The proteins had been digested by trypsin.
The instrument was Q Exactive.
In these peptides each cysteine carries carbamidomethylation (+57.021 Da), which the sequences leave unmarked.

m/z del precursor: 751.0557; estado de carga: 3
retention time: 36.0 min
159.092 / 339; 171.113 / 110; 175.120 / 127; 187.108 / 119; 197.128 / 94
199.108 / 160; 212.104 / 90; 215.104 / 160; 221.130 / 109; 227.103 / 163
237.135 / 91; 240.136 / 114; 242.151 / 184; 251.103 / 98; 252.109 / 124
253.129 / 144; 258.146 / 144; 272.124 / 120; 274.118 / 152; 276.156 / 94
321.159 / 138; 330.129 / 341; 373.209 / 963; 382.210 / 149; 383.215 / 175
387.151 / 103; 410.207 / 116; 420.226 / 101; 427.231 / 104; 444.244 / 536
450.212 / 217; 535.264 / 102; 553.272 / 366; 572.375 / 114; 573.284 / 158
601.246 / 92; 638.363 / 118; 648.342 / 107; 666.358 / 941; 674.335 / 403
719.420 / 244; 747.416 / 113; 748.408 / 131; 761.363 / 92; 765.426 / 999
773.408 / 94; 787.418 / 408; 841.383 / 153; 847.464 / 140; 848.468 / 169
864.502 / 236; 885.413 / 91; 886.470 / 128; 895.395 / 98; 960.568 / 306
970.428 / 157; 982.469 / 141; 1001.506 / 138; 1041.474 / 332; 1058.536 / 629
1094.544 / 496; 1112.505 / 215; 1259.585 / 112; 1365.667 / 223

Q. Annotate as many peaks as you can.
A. {"276.16": "y2", "373.21": "y3", "187.11": "y3 2+", "444.24": "y4", "573.28": "y5", "674.34": "y6", "787.42": "y7", "1001.51": "y9", "1058.54": "y10", "252.11": "b2", "553.27": "b5", "666.36": "b6", "765.43": "b7", "383.22": "b7 2+", "864.50": "b8", "1094.54": "b10", "1365.67": "b13", "258.15": "y2-H2O", "535.26": "b5-H2O", "648.34": "b6-H2O", "747.42": "b7-H2O", "748.41": "b7-NH3", "847.46": "b8-NH3", "638.36": "a6", "199.11": "PE-CO internal", "215.10": "VD internal", "227.10": "PE internal", "272.12": "DVG internal", "330.13": "VDD internal", "387.15": "DDVG internal"}

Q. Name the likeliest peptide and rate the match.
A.
1) HNSTLLVVDDVGDVLTEAPEK | 0.99